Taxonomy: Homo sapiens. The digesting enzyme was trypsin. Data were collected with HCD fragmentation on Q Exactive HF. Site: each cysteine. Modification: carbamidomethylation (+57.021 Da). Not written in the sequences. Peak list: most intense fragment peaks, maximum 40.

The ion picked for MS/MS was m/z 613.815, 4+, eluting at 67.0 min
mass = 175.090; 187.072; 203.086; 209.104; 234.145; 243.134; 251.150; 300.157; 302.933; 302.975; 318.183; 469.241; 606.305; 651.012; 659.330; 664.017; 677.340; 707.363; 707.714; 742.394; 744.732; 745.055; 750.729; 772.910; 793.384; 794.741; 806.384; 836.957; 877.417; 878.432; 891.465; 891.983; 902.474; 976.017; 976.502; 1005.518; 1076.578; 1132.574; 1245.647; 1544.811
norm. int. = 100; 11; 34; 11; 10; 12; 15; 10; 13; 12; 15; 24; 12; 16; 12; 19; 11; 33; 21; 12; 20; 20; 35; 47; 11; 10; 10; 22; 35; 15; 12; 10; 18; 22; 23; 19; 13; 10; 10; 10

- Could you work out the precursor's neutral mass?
  2451.231 Da, which is the difference m/z − 1.00728 multiplied by 4.

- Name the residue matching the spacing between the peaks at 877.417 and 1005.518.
  Measured gap 128.101 versus residue mass 128.095: a match to lysine (K).

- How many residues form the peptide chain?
  Residues: 22.

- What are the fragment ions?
  175.090,a2
187.072,int EG
203.086,b2
209.104,int AH
243.134,y2-H2O
300.157,int EGI
318.183,int GIF
469.241,y4
606.305,y5
651.012,y17+++
659.330,y6-H2O
677.340,y6
707.714,y19+++
750.729,y20+++
772.910,y14++
806.384,y7
836.957,y15++
877.417,y8
902.474,y16++
976.017,y17++
1005.518,y9
1544.811,y14

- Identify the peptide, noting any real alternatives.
  AMEGIFMKPSELLKAEAHHAEL (prob. 0.99)